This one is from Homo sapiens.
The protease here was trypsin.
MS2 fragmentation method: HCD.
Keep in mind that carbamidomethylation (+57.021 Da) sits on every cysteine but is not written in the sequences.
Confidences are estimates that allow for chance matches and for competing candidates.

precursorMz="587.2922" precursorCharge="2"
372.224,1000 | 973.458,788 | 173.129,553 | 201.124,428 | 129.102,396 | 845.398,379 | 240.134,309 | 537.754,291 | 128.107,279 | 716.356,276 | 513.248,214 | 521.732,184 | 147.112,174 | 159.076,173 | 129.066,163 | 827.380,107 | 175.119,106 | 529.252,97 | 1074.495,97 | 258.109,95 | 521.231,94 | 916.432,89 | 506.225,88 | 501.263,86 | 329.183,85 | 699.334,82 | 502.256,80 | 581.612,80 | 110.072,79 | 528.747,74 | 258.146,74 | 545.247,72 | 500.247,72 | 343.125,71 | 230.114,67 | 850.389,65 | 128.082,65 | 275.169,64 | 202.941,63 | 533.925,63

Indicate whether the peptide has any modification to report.
No reportable modification.

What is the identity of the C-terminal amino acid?
Lysine, K.

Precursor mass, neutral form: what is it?
A neutral mass of 1172.570 Da follows from (m/z − 1.00728) × 2.

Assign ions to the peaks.
372.224: y4
973.458: y10
173.129: a2
201.124: b2
129.102: y1-H2O
845.398: y8
240.134: b3-H2O
537.754: y11 2+
716.356: y7
147.112: y1
159.076: internal-TG
129.066: internal-GA
827.380: y8-H2O
529.252: y11-NH3 2+
1074.495: y11
258.109: internal-EQ
916.432: y9
501.263: y5
329.183: b4
699.334: y7-NH3
528.747: y11-H2O 2+
258.146: b3
230.114: internal-TGA
275.169: y3

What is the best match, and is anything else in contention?
  VTGAEQSEPGAK | 0.99

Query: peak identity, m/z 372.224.
mz=372.224; ion=y4; description=the last 4 residues (PGAK), charge 1+

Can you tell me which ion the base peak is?
Assignment for m/z 372.224: y4, i.e. the last 4 residues (PGAK), charge 1+.

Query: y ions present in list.
y1, y3, y4, y5, y7, y8, y9, y10 and y11.

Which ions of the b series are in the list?
b2, b3 and b4.